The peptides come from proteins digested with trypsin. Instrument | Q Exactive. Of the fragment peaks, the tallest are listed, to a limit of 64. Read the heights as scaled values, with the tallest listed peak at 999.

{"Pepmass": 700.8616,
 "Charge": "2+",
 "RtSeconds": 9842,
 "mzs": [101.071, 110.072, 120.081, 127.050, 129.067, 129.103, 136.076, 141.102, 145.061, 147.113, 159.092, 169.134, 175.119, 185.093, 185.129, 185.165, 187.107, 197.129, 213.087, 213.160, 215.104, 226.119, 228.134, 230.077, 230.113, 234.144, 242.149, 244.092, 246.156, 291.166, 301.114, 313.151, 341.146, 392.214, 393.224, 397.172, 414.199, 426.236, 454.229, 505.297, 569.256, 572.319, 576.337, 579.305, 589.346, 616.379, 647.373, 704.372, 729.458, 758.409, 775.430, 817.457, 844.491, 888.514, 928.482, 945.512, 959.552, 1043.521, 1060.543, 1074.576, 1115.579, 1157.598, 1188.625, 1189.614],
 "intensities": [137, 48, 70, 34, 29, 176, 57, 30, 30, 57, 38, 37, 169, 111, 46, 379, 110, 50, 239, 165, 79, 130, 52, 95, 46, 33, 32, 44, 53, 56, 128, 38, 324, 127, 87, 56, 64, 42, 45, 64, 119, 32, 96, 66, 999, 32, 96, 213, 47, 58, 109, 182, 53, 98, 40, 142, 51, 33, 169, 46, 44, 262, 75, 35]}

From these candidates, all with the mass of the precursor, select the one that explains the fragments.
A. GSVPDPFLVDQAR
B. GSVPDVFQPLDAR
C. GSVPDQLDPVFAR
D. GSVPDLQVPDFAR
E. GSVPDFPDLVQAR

Best fit: C
Count of matched b and y ions: 7 for A, 7 for B, 11 for C, 9 for D and 7 for E.

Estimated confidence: 99%
Fragment annotation: 101.071 (imm(Q)) | 120.081 (imm(F)) | 127.050 (b2-H2O) | 145.061 (b2) | 169.134 (internal VP-CO) | 175.119 (y1) | 185.093 (internal PD-CO) | 187.107 (internal SV) | 197.129 (internal VP) | 213.087 (internal PD) | 226.119 (b3-H2O) | 242.149 (internal QL) | 244.092 (internal DQ) | 246.156 (y2) | 341.146 (internal PDQ) | 393.224 (y3) | 454.229 (internal PDQL) | 569.256 (internal PDQLD) | 572.319 (y5-NH3) | 579.305 (y10²⁺) | 589.346 (y5) | 704.372 (y6) | 817.457 (y7) | 928.482 (y8-NH3) | 945.512 (y8) | 1043.521 (y9-NH3) | 1060.543 (y9) | 1157.598 (y10)
Likely also present: VLNDALQAALTGSK, 2+, precursor 700.89. Ions: 147.113 (y1) | 213.160 (b2) | 234.144 (y2) | 291.166 (y3) | 392.214 (y4) | 505.297 (y5) | 576.337 (y6) | 647.373 (y7) | 775.430 (y8) | 888.514 (y9) | 959.552 (y10) | 1074.576 (y11) | 1188.625 (y12)